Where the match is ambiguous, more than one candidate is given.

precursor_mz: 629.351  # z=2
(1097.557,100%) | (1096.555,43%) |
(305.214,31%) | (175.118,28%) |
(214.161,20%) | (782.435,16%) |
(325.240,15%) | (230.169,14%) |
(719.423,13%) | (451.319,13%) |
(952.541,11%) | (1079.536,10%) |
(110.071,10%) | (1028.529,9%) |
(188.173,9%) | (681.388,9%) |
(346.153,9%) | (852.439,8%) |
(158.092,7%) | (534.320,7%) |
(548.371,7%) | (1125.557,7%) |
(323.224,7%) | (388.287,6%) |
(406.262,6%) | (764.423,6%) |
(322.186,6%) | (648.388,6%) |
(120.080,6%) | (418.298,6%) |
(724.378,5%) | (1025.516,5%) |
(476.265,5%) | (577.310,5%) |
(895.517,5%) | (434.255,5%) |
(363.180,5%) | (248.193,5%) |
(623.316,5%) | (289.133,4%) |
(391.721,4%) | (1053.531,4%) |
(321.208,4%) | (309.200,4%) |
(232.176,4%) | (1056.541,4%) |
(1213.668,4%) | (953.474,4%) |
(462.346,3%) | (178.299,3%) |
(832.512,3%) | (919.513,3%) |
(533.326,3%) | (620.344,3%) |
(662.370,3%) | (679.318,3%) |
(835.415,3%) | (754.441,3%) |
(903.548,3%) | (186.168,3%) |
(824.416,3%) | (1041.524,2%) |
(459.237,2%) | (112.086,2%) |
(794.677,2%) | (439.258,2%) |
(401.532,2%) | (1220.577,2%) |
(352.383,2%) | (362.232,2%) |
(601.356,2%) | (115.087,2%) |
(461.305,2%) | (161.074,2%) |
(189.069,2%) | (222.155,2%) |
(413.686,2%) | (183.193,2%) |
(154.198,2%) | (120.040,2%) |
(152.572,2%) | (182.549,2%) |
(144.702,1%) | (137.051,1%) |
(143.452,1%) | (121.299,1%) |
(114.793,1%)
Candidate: (tmtpro)-TQFTIGMR
Confidence in the match: 99%
Modified residues: a TMTpro tag on the N-terminus; Elemental formula: C49[13C]7H93N13[15N]2O15S; Explained intensity: 30%; Bond coverage: 7 of 7; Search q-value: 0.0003; Protein's organism: Mus musculus; Stretches of unproven order: none
Peak assignments: 305.21 intact tag, 175.12 y1, 782.44 b4, 952.54 b6, 681.39 b3, 346.15 y3-17, 852.44 y7, 158.09 y1-17, 534.32 b2, 406.26 b1, 764.42 b4-18, 120.08 imm F, 724.38 y6, 476.27 y4, 577.31 y5, 895.52 b5, 363.18 y3, 289.13 y2-17, 620.34 prec-18^2+, 835.42 y7-17, 754.44 a4, 459.24 y4-17, 112.09 imm R-17

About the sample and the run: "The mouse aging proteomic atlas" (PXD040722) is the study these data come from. Organism of origin: Mus musculus. Experimental condition: strain: C57BL/6J; genotype: wild type; mixed in run: ages 6, 15, 24 and 30 months. The digestion used trypsin. Data acquired on Orbitrap Fusion Lumos.